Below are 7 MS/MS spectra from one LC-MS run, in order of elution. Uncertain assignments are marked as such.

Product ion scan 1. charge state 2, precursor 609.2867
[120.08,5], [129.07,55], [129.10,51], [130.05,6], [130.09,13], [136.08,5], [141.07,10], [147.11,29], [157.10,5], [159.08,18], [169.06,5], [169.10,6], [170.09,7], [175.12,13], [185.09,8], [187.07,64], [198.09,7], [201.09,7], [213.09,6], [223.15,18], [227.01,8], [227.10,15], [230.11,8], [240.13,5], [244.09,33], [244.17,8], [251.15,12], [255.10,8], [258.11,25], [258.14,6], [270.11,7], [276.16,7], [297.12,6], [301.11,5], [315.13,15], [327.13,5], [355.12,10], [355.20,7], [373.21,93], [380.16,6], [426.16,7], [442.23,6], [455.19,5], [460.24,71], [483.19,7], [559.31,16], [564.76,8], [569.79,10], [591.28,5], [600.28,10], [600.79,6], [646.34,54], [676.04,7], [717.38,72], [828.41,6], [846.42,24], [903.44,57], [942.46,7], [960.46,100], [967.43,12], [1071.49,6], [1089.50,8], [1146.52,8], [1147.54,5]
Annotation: y1 = 147.11, y2 = 276.16, y3 = 373.21, y4 = 460.24, y5 = 559.31, y6 = 646.34, y7 = 717.38, y8 = 846.42, y9 = 903.44, y10 = 960.46, y11 = 1089.50, y12 = 1146.52, b2 = 129.07, b3 = 258.11, b4 = 315.13, y1-H2O = 129.10, y1-NH3 = 130.09, y2-H2O = 258.14, y3-H2O = 355.20, y4-H2O = 442.23, y8-H2O = 828.41, y11-H2O = 1071.49, y12-H2O++ = 564.76, b4-H2O = 297.12, b6-H2O = 483.19, a3 = 230.11, precursor-H2O++ = 600.28, internal AS-H2O = 141.07, internal SP-CO = 157.10, internal AS = 159.08, internal GE-H2O = 169.06, internal SP = 185.09, internal GE = 187.07, internal EA = 201.09, internal PE = 227.10, internal GEG = 244.09, internal GEGG = 301.11
Proposed peptide: AGEGGEASVSPEK
How sure: 0.99
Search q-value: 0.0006

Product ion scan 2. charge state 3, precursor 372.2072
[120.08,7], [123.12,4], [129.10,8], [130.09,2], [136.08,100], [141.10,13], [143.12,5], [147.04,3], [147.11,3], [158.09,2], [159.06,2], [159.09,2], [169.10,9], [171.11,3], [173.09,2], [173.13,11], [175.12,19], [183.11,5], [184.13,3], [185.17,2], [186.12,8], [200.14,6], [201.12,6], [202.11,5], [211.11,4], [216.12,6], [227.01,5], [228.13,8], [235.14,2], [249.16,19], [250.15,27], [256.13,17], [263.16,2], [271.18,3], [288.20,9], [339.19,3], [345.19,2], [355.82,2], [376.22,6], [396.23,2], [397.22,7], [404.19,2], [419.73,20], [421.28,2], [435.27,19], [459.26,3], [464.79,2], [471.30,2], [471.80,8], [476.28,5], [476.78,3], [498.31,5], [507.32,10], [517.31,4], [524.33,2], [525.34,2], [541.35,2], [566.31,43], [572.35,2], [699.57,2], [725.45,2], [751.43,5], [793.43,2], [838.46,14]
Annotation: y1 = 175.12, y2 = 288.20, y3 = 435.27, y4 = 566.31, y5 = 751.43, y5++ = 376.22, y6 = 838.46, y6++ = 419.73, y7++ = 476.28, y1-NH3 = 158.09, y2-NH3 = 271.18, a2 = 249.16, internal IS-CO = 173.13, internal IS-H2O = 183.11, internal IS = 201.12, immonium F = 120.08, immonium Y = 136.08
Proposed peptide: YISK(+57.02)MFLR
How sure: 0.90
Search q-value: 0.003

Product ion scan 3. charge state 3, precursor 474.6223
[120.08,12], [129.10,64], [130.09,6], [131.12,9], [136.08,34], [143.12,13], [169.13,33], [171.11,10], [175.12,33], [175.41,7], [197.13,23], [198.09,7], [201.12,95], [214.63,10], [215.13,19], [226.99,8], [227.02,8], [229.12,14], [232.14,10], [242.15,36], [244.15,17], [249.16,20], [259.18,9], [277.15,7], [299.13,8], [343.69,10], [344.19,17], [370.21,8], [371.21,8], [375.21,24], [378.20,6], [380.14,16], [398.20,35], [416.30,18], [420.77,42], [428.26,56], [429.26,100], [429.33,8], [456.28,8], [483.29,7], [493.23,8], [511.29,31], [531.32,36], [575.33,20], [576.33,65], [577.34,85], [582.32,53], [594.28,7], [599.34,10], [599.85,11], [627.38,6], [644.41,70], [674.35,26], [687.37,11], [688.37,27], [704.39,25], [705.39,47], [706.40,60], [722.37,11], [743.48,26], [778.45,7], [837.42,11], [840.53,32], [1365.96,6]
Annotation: y1 = 175.12, y3 = 416.30, y4 = 531.32, y5 = 644.41, y6 = 743.48, y7 = 840.53, y7++ = 420.77, y8++ = 456.28, b3 = 299.13, b4 = 398.20, b5 = 511.29, b6 = 582.32, b8 = 778.45, y5-NH3 = 627.38, b2-H2O = 198.09, a4 = 370.21, a5 = 483.29
Proposed peptide: QST(-18.01)VLAPVIDLKR
How sure: 0.50
Lower-ranked matches: QS(-18.01)TVLAPVIDLKR [0.25]

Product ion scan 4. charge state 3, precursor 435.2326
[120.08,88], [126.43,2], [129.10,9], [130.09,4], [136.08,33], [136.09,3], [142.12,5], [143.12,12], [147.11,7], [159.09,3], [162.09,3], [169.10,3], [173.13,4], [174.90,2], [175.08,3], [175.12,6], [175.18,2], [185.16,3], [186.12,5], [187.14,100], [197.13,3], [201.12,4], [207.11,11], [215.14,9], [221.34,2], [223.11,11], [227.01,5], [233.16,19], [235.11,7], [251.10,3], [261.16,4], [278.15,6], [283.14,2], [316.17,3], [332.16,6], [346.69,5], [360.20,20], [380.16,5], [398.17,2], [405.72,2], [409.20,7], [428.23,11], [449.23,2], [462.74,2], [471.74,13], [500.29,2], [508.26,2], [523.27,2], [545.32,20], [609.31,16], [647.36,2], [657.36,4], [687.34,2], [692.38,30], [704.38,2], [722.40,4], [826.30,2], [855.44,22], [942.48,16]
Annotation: y1 = 175.12, y3 = 360.20, y4 = 545.32, y5 = 692.38, y5++ = 346.69, y6 = 855.44, y6++ = 428.23, y7 = 942.48, y7++ = 471.74, b2 = 215.14, y7-H2O++ = 462.74, b2-H2O = 197.13, a2 = 187.14, internal FS-CO = 207.11, internal SY-CO = 223.11, internal IF-CO = 233.16, internal FS = 235.11, internal SY = 251.10, internal IF = 261.16, internal FSY-H2O = 380.16, internal FSY = 398.17, immonium F = 120.08, immonium Y = 136.08
Proposed peptide: TIFSYFK(+57.02)GQR
How sure: 0.75

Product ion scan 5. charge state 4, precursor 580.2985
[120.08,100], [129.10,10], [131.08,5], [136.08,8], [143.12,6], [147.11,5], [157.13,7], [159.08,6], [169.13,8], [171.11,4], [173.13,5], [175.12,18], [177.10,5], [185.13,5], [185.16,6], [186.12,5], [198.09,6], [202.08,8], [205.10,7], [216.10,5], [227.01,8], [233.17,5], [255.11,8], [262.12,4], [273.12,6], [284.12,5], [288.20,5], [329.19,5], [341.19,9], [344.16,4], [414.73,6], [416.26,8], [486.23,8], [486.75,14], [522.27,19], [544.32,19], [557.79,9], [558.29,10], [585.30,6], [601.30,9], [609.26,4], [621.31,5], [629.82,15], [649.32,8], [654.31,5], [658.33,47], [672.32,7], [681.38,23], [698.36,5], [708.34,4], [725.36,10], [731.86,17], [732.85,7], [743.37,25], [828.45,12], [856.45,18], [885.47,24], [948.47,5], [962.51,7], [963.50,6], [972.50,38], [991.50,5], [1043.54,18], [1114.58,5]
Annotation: y1 = 175.12, y2 = 288.20, y3 = 416.26, y4 = 544.32, y5 = 681.38, y5++ = 341.19, y6 = 828.45, y6++ = 414.73, y7 = 885.47, y8 = 972.50, y8++ = 486.75, y9 = 1043.54, y9++ = 522.27, y10 = 1114.58, y10++ = 557.79, y11++ = 601.30, y12++ = 629.82, y13++ = 658.33, y14++ = 731.86, b4 = 486.23, b5 = 585.30, b7 = 743.37, b8 = 856.45, y13-H2O++ = 649.32, b3-H2O++ = 177.10, b6-H2O = 654.31, b7-H2O = 725.36, b15-H2O++ = 708.34, internal SA-CO = 131.08, internal AL-CO = 157.13, internal SA = 159.08, internal AL = 185.13, internal GSA-H2O = 198.09, internal GGS = 202.08, internal FG = 205.10, internal GSA = 216.10, internal FGG = 262.12, internal GGSA = 273.12, immonium F = 120.08, y10++ 13C = 558.29
Proposed peptide: (+57.02)-GQKDVSALFGGSAASGFHQQLR
How sure: 0.55
Lower-ranked matches: GQK(+57.02)DVSALFGGSAASGFHQQLR [0.15]

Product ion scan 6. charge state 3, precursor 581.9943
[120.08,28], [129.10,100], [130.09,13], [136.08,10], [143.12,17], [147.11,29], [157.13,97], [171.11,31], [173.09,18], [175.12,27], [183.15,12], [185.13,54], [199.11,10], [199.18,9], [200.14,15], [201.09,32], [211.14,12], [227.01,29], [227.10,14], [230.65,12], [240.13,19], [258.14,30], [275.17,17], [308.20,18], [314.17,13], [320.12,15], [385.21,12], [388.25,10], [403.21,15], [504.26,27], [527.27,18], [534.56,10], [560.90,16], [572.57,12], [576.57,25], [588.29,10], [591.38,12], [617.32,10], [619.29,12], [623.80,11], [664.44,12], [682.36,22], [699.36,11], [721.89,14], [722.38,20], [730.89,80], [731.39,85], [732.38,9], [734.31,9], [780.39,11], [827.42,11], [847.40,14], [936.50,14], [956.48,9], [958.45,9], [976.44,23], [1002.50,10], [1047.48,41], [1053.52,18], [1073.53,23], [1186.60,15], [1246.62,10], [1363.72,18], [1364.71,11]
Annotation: y1 = 147.11, y2 = 275.17, y3 = 388.25, y12 = 1363.72, y12++ = 682.36, y13++ = 730.89, b2 = 171.11, b6 = 591.38, y1-H2O = 129.10, y1-NH3 = 130.09, y2-NH3 = 258.14, y6-NH3 = 699.36, y7-NH3 = 827.42, y9-NH3 = 1053.52, y9-NH3++ = 527.27, y13-H2O++ = 721.89, y13-NH3++ = 722.38, a2 = 143.12, internal LPP = 308.20, internal EAL = 314.17, internal PPLT(-18.01)PE = 617.32, y13++ 13C = 731.39
Proposed peptide: LGLPPLT(-18.01)PEQQEALQK
How sure: 0.35
Lower-ranked matches: LGLPPLTPE(-18.01)QQEALQK [0.05]

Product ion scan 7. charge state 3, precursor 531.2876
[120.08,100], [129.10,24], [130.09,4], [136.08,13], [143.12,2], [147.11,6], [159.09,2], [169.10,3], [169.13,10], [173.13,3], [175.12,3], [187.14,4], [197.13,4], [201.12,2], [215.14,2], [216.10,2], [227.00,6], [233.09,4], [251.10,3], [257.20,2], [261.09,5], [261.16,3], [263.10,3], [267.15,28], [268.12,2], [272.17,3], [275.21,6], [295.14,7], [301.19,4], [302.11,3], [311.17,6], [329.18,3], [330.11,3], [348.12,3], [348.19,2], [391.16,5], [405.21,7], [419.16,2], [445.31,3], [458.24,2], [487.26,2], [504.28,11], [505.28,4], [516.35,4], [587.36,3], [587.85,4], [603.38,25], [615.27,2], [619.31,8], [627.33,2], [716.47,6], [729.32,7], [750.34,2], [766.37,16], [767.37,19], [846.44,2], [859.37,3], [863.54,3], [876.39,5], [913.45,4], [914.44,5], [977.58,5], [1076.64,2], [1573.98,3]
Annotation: y1 = 147.11, y2 = 275.21, y4 = 445.31, y5 = 516.35, y6 = 603.38, y7 = 716.47, y8 = 863.54, y9 = 977.58, y10 = 1076.64, y11++ = 587.36, b2 = 261.09, b3 = 348.12, b4 = 419.16, b6 = 615.27, b7 = 729.32, b8 = 876.39, y1-H2O = 129.10, y1-NH3 = 130.09, y2-H2O = 257.20, b3-H2O = 330.11, b8-NH3 = 859.37, a2 = 233.09, a4 = 391.16, internal AP = 169.10, internal PV-CO = 169.13, internal IS-CO = 173.13, internal PV = 197.13, internal IS = 201.12, internal SAG = 216.10, internal YS = 251.10, internal PVN = 311.17, internal ISAG = 329.18, internal PVNF = 458.24, immonium F = 120.08, immonium Y = 136.08
Proposed peptide: D(-18.01)YSAPVNFISAGLKK
How sure: 0.80
Lower-ranked matches: DYS(-18.01)APVNFISAGLKK [0.05]

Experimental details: organism=Homo sapiens. The enzyme used for digestion was trypsin. MS2 spectra: HCD, acquired on Orbitrap Exploris 480.